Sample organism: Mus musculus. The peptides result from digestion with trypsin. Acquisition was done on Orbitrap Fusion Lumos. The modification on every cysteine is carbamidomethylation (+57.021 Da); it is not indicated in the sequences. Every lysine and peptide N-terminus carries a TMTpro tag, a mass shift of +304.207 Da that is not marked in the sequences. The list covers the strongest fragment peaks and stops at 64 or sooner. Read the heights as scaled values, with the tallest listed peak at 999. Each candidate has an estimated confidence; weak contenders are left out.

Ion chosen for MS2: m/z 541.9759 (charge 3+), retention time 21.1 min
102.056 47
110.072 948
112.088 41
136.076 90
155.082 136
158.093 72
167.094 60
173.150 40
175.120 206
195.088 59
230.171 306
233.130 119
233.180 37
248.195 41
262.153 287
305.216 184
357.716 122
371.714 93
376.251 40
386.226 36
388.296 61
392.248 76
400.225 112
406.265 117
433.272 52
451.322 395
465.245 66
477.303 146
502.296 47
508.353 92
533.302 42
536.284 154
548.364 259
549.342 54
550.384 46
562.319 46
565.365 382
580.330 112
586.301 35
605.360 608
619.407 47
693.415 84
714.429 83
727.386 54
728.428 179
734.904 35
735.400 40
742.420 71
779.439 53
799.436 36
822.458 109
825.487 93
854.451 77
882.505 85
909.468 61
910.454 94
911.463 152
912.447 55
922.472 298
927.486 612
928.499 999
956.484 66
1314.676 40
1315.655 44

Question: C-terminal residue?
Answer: Lysine (K)

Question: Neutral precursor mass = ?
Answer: Subtract 1.00728 from the m/z and multiply the result by 3: 1622.906 Da.

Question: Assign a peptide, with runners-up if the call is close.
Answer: TAAGHGPYGGK
Confidence in the match: confident, 99%
Also possible: -

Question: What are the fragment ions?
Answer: immonium H = 110.072, immonium Y = 136.076, tag ion = 305.216, b5++ = 371.714, b6++ = 400.225, b1 = 406.265, y1 = 451.322, b2 = 477.303, y3 = 565.365, b4 = 605.360, a5 = 714.429, y4 = 728.428, b5 = 742.420, b6 = 799.436, y5 = 825.487, y6 = 882.505

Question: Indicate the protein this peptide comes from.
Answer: Ephrin type-B receptor 6 (Ephb6, O08644), residues 557 to 567 (not unique: other genes encoding it, 1).

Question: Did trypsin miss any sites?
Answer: Count: 0.